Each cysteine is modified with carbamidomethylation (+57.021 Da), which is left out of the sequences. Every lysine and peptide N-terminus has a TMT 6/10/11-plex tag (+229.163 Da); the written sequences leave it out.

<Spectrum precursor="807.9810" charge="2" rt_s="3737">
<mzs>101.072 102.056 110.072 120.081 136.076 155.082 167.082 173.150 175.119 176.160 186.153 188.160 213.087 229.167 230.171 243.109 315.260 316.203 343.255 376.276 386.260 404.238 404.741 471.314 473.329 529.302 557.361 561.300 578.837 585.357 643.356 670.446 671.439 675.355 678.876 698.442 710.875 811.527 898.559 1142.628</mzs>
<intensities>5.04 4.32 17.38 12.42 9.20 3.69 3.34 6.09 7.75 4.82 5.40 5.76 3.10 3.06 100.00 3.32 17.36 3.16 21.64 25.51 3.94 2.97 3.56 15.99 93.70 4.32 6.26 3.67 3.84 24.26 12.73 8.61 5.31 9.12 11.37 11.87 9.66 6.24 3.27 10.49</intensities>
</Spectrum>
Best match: IQNILSEDPK
Estimated probability: 0.99
Competing matches: nothing close
Monoisotopic mass: 1613.9394 Da; Intensity explained: 70%; Bonds covered: 8 of 9; Species: Mus musculus
Annotation:
immonium Q	101.072
immonium E	102.056
internal DP	213.087
cleaved tag	230.171
internal QN	243.109
a1	315.260
b1	343.255
y1	376.276
b2	471.314
y2	473.329
a3	557.361
b3	585.357
a4	670.446
b4	698.442
b5	811.527
b6	898.559
b8	1142.628

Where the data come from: The biological material was derived from Mus musculus. Recorded for this sample: material: skeletal muscle. The digestion used trypsin. The measurements were made on Q Exactive HF.